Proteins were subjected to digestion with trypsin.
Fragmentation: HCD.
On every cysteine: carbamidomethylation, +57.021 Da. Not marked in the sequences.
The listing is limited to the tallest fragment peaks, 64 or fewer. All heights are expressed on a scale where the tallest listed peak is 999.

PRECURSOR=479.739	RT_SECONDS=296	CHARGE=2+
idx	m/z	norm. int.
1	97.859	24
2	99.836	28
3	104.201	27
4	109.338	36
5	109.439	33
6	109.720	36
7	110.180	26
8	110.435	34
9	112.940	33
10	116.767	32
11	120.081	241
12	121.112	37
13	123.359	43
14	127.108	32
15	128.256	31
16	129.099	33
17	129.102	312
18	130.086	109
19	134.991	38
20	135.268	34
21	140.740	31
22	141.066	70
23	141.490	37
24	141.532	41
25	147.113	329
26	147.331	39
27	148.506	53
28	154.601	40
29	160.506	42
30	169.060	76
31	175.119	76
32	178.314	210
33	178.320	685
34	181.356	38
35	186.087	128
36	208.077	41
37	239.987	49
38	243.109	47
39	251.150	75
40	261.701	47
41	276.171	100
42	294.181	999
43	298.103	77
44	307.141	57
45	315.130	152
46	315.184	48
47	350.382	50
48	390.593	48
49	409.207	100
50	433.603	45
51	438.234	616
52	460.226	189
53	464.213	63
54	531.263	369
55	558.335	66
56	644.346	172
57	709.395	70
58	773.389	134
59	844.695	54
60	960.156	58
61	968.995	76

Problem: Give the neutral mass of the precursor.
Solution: First m/z − 1.00728, then × 2: 957.463 Da.

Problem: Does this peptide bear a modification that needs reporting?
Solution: Nope.

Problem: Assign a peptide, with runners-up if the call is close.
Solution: ANELAGNNR
P(correct): 0.99

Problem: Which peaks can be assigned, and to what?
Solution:
175.119  y1
460.226  y4
531.263  y5
644.346  y6
773.389  y7
186.087  b2
315.130  b3
169.060  b2-17
298.103  b3-17

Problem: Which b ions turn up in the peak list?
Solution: b2 and b3.

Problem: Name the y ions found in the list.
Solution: y1, y4, y5, y6 and y7.